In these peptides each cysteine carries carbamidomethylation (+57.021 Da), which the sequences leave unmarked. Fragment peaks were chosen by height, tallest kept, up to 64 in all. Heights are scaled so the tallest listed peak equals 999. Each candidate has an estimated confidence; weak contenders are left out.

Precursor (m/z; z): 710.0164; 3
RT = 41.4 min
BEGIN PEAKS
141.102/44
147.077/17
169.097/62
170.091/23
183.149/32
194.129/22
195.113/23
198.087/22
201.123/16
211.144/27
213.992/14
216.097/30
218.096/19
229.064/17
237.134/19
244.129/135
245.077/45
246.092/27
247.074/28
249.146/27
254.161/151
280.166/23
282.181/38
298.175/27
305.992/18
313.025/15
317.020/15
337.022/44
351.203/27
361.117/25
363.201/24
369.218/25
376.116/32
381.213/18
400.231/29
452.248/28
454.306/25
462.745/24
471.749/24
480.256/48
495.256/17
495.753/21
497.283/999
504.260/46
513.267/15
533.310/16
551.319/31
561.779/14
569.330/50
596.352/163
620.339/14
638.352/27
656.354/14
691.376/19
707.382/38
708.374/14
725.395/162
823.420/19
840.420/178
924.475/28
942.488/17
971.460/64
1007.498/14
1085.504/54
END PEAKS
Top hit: APLSTVSANTTNMDEVPRPQ, probability 0.99
Modifications: none; Formula: C88H146N26O33S; Calculated monoisotopic mass: 2127.0266 Da; Precursor mass error: +0.3 ppm; Intensity explained: 84%; Bonds covered: 13 of 19
Peak assignments:
141.102: a2
147.077: y1
169.097: b2
183.149: int. PL-CO
198.087: int. NT-H2O
201.123: int. LS
211.144: int. PL
216.097: int. NT
218.096: int. NM-CO
244.129: y2
245.077: int. DE
246.092: int. NM
247.074: int. MD
249.146: y4++
254.161: int. PR
280.166: int. PLS-H2O
282.181: b3
298.175: int. PLS
351.203: b4-H2O
361.117: int. NMD
363.201: y6++
376.116: int. MDE
400.231: y3
452.248: b5-H2O
480.256: y4-NH3
497.283: y4
551.319: b6-H2O
569.330: b6
596.352: y5
638.352: b7-H2O
707.382: y6-H2O
708.374: y6-NH3
725.395: y6
840.420: y7
924.475: b10-H2O
942.488: b10
971.460: y8
1085.504: y9

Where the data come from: Organism(s): Homo sapiens. Tandem mass spectra were obtained by HCD.